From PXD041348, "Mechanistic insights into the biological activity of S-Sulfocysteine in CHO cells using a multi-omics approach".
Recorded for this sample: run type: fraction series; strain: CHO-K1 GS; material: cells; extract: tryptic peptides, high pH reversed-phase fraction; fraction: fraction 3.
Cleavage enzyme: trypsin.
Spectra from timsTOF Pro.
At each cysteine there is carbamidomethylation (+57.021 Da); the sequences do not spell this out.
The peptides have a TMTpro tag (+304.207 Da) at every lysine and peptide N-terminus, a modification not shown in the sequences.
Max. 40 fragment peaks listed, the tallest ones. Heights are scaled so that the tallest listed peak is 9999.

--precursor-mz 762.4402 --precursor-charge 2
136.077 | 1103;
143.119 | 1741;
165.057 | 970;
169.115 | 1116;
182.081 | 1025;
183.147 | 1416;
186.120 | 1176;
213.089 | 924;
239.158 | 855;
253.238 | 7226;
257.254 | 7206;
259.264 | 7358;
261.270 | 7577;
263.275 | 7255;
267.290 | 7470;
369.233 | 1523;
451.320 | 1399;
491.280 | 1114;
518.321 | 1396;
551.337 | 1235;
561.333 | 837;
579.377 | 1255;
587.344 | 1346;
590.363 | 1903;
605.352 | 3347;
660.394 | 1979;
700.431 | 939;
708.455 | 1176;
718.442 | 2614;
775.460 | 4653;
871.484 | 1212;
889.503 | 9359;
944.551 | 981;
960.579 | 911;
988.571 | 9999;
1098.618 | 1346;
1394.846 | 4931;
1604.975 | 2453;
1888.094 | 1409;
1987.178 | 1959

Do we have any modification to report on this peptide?
Modifications to report: none.

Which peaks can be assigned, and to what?
988.571  b7
889.503  b6
775.460  b5
605.352  b3
718.442  b4
518.321  b2
587.344  b3-18
871.484  b6-18
136.077  immonium Y
182.081  y1
700.431  b4-18
960.579  a7

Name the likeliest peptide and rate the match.
- NVSLGNVLAVAY	99%

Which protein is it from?
Dipeptidyl peptidase 3 (H671_3g10129, A0A061IAX6), residues 431 to 442; number of other genes with the same peptide: 1.

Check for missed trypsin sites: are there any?
None.

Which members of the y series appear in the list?
y1.